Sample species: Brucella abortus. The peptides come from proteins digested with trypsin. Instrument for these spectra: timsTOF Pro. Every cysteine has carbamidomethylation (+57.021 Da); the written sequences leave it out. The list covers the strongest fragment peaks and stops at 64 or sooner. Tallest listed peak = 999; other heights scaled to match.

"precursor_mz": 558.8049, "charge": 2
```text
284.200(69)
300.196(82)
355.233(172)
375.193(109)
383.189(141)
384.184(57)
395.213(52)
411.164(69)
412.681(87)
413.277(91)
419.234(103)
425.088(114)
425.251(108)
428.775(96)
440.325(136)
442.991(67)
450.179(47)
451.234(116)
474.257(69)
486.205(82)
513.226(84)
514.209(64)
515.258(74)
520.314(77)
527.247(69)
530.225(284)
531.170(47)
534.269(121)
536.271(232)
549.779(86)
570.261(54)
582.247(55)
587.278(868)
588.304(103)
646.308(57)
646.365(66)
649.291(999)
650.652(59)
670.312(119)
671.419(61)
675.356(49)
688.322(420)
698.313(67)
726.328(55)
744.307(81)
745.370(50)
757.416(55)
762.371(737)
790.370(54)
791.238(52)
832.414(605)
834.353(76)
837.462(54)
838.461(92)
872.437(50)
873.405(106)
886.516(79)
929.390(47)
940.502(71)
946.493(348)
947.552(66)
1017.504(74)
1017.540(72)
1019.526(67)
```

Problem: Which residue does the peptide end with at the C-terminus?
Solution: Arginine, symbol R.

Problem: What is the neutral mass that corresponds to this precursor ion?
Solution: 1115.595 Da, which is the difference m/z − 1.00728 multiplied by 2.

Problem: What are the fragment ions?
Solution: 534.269 is y5; 649.291 is y6 +D; 762.371 is y7 +L; 946.493 is y9 +LA; 1017.540 is y10 +A; 284.200 is b3 +VAL; 355.233 is b4 +A; 837.462 is b9-18

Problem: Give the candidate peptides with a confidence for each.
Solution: VALALDTNGSR
Reliability: 99%
Competing matches: -

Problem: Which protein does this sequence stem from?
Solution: Translocation and assembly module TamB C-terminal domain-containing protein (BruAb1_0049, Q57FW7), residues 268 to 278.

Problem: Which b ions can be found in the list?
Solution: b3 and b4.